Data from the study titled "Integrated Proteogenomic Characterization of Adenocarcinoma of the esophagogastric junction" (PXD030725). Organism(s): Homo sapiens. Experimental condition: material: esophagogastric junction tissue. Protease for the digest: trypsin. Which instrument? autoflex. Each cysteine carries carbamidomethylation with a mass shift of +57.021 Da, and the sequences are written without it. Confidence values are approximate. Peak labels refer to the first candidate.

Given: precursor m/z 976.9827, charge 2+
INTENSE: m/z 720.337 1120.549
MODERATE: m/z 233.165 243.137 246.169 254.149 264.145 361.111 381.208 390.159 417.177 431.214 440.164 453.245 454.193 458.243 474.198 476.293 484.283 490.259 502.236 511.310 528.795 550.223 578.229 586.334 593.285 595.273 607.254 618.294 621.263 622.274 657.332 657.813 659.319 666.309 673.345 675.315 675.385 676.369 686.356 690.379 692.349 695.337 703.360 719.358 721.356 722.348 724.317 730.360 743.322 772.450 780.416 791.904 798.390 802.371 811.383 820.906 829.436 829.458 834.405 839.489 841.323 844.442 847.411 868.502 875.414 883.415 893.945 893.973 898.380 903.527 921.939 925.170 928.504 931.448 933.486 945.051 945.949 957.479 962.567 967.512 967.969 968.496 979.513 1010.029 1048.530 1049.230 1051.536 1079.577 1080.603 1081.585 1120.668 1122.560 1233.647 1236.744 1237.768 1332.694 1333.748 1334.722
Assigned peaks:
381.208 y3
659.319 y5
730.360 y6
957.479 y8
1120.549 y9
1233.647 y10
1332.694 y11
811.383 y13++
621.263 b5
720.337 b6
802.371 y13-H2O++
233.165 a2
967.969 p-H2O++
Ranked matches:
  LFACEVLYNIAFMYAK (confidence 0.99)
Modified residues: only the fixed ones
Matched intensity: 20%
Bonds covered: 8 of 15
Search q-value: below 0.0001
Protein: Neutrophil cytosol factor 2 (NCF2, P19878)
Position in protein: 118-133
Organism: Homo sapiens
Measured neutral mass: 1951.951 Da
Order not fixed by the main ion series: L1-A3, C4-E5, N9-I10, F12-M13, Y14-K16